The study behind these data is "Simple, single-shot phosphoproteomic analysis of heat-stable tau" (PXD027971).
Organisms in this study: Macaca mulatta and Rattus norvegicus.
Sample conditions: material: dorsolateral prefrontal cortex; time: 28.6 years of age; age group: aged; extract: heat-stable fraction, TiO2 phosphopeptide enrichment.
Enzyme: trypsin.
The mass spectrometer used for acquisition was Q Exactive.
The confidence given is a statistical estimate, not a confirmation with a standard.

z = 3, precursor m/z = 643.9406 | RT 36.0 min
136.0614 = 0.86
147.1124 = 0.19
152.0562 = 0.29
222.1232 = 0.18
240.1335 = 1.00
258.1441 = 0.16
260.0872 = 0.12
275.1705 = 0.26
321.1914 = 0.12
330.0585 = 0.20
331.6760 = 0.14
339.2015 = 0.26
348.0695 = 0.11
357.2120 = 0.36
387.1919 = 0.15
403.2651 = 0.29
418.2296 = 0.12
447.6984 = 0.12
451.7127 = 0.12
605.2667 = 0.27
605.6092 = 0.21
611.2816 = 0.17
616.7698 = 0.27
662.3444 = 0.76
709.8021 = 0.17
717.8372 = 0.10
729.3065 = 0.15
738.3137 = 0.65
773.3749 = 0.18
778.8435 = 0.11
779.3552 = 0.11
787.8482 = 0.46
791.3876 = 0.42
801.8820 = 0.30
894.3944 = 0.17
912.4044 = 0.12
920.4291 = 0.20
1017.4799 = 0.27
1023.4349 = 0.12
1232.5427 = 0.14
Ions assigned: y1 at 147.1124, y3 at 275.1705, y4 at 403.2651, y7 at 662.3444, y7++ at 331.6760, y8 at 791.3876, y9 at 920.4291, b2 at 258.1441, b3 at 357.2120, y8-H2O at 773.3749, y8-H2O++ at 387.1919, y9-H2O++ at 451.7127, y13-H3PO4 at 1232.5427, y13-H3PO4++ at 616.7698, y15-H3PO4++ at 709.8021, y16-H3PO4++ at 738.3137, y17-H3PO4++ at 787.8482, b2-H2O at 240.1335, b3-H2O at 339.2015, b10-H3PO4 at 912.4044, parent-H3PO4+++ at 611.2816, int GSD at 260.0872
Peptide candidates:
* EKVGGEGGS(ph)EEEGSDKGAK | 0.99
Modified residues: phosphorylation on S9 | Calculated monoisotopic mass: 1928.8001 Da | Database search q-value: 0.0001 | Order not shown by the fragments: E1-K2, G4-E10, G13-D15, G17-A18